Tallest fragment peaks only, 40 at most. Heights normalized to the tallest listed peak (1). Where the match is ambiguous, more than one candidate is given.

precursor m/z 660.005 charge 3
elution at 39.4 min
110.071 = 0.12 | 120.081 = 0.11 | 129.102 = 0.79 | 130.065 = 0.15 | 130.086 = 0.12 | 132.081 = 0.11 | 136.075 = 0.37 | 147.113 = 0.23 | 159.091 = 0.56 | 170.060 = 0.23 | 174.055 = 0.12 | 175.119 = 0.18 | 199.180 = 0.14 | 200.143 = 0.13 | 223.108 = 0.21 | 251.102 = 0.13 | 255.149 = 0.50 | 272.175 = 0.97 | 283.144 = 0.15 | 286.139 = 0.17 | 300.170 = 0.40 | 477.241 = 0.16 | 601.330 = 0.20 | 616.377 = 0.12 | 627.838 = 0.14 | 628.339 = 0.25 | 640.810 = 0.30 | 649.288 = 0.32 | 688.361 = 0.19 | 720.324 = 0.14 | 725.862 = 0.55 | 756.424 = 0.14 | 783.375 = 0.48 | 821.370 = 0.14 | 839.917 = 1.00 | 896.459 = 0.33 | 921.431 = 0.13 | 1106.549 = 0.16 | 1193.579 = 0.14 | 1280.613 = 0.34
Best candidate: WLLDGISSGKEQEEMKK (prob. 0.99)
Modifications: none; Monoisotopic mass: 1976.9877 Da; Share of listed intensity explained: 60%; Backbone bonds with an ion: 9 of 16; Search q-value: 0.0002; Protein match: Palmdelphin (PALMD, Q9NP74); Residues: 50-66; Organism: Homo sapiens; Precursor neutral mass: 1976.993 Da; Residues whose order the peaks leave open: G5-I6, G9-K10, E11-K16
Ion assignments:
110.071 = 0.12 <unassigned> | 120.081 = 0.11 <unassigned> | 129.102 = 0.79 <y1-H2O+> | 130.065 = 0.15 <unassigned> | 130.086 = 0.12 <y1-NH3+> | 132.081 = 0.11 <unassigned> | 136.075 = 0.37 <unassigned> | 147.113 = 0.23 <y1+> | 159.091 = 0.56 <imm W> | 170.060 = 0.23 <unassigned> | 174.055 = 0.12 <unassigned> | 175.119 = 0.18 <unassigned> | 199.180 = 0.14 <unassigned> | 200.143 = 0.13 <unassigned> | 223.108 = 0.21 <unassigned> | 251.102 = 0.13 <unassigned> | 255.149 = 0.50 <unassigned> | 272.175 = 0.97 <a2+> | 283.144 = 0.15 <unassigned> | 286.139 = 0.17 <internal-LDG> | 300.170 = 0.40 <b2+> | 477.241 = 0.16 <unassigned> | 601.330 = 0.20 <unassigned> | 616.377 = 0.12 <unassigned> | 627.838 = 0.14 <unassigned> | 628.339 = 0.25 <unassigned> | 640.810 = 0.30 <y11++> | 649.288 = 0.32 <unassigned> | 688.361 = 0.19 <unassigned> | 720.324 = 0.14 <unassigned> | 725.862 = 0.55 <y13++> | 756.424 = 0.14 <unassigned> | 783.375 = 0.48 <y14++> | 821.370 = 0.14 <unassigned> | 839.917 = 1.00 <y15++> | 896.459 = 0.33 <y16++> | 921.431 = 0.13 <y7+> | 1106.549 = 0.16 <y9+> | 1193.579 = 0.14 <y10+> | 1280.613 = 0.34 <y11+>

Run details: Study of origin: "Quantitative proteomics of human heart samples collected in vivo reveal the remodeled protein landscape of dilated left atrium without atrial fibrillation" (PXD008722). Organism: Homo sapiens. Sample conditions: material: right atrium biopsy; clinical group: mitral valve regurgitation; fraction: 12. The protease used was trypsin. Mass spectrometer Q Exactive, fragmentation HCD.